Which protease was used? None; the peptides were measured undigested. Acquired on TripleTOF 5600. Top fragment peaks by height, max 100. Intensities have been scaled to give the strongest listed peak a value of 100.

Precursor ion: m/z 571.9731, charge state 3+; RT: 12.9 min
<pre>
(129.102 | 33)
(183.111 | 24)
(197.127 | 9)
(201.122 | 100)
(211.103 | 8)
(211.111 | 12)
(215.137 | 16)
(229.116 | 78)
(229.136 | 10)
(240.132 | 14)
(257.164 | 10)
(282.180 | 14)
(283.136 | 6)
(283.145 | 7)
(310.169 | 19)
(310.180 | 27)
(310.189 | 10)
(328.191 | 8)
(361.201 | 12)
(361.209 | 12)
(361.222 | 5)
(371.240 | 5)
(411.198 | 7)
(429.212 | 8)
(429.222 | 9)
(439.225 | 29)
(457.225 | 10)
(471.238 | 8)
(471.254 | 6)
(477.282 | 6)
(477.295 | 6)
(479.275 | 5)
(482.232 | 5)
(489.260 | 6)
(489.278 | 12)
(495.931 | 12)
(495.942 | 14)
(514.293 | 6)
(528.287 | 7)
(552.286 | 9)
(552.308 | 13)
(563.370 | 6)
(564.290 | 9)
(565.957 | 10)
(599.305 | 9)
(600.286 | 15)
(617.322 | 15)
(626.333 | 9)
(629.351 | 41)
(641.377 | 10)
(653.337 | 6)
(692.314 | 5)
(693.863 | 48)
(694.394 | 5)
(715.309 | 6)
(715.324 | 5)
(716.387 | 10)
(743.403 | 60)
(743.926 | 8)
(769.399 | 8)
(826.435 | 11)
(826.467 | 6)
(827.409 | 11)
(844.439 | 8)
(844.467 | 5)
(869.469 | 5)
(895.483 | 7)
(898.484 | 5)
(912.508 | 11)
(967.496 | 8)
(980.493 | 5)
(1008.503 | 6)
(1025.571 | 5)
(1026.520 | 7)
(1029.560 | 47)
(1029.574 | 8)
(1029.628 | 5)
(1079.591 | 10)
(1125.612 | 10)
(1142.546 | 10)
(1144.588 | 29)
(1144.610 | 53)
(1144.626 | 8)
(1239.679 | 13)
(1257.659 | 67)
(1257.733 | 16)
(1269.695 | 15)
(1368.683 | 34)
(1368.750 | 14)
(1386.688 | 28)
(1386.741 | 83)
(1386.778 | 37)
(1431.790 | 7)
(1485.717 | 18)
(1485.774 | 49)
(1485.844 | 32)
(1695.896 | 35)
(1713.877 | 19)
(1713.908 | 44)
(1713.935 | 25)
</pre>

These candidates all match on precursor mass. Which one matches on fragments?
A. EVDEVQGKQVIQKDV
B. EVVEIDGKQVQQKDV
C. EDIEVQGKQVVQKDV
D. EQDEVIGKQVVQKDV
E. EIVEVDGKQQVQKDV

Option B, EVVEIDGKQVQQKDV. How many b and y ions match? 6 for A, 16 for B, 2 for C, 2 for D and 7 for E.

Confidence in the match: very strong
Annotated peaks: [(201.12, "a2"), (1386.74, "y12"), (229.12, "b2"), (1257.66, "y11"), (743.40, "y13^2+"), (1485.77, "y13"), (693.86, "y12^2+"), (629.35, "y11^2+"), (1368.68, "y12-H2O"), (439.23, "b4-H2O"), (1144.59, "y10"), (310.18, "b3-H2O"), (1713.88, "parent"), (617.32, "y5"), (600.29, "y5-NH3"), (1239.68, "y11-H2O"), (552.31, "b5-H2O"), (495.93, "y13^3+"), (361.21, "y3"), (211.11, "b2-H2O"), (827.41, "y7-NH3"), (826.44, "y7-H2O"), (457.23, "b4"), (257.16, "internal KQ"), (565.96, "parent-H2O^3+"), (716.39, "y6"), (1079.59, "b10-H2O"), (599.31, "y5-H2O"), (564.29, "y10-NH3^2+"), (1029.57, "y9"), (328.19, "b3"), (844.44, "y7"), (429.21, "internal DGKQ"), (471.25, "y4-H2O"), (489.26, "y4"), (980.49, "b9-H2O")]